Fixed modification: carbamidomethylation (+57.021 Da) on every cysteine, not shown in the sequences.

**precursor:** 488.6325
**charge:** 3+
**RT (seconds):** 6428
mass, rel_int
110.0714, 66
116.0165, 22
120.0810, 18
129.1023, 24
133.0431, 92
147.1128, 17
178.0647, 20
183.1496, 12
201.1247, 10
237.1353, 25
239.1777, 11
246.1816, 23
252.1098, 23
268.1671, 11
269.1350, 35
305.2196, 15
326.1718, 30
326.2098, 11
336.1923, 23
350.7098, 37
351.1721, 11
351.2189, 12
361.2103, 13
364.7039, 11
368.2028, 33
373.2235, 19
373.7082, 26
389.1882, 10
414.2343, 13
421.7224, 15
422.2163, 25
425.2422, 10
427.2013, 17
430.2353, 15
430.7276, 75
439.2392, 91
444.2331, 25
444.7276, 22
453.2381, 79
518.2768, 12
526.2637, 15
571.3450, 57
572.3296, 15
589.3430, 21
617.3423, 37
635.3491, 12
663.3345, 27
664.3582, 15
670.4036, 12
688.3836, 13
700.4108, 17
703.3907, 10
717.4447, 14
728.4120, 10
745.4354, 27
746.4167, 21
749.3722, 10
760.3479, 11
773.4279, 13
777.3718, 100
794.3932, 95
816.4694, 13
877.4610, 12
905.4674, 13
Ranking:
1) VTVNPGLLVPLDVK [probable]
PTMs: none
Molecular formula: C68H118N16O19
Monoisotopic mass: 1462.8759 Da
Mass error: -0.2 ppm
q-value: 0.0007
Protein: Keratin, type II cytoskeletal 80 (KRT80, Q6KB66)
Residues: 58-71
Protein's organism: Homo sapiens
Labelled peaks: {"147.1128": "y1+", "246.1816": "y2+", "361.2103": "y3+", "571.3450": "y5+", "201.1247": "b2+", "414.2343": "b4+", "129.1023": "y1-H2O+", "664.3582": "b7-NH3+"}

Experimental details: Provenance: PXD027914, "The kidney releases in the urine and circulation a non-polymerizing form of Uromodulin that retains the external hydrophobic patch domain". The sample was taken from Homo sapiens. Conditions of this sample: material: urine; method: Orbitrap Exploris 480, FAIMS 3 compensation voltages, 180 min gradient. Proteins were subjected to digestion with trypsin. Method used for fragmentation: HCD.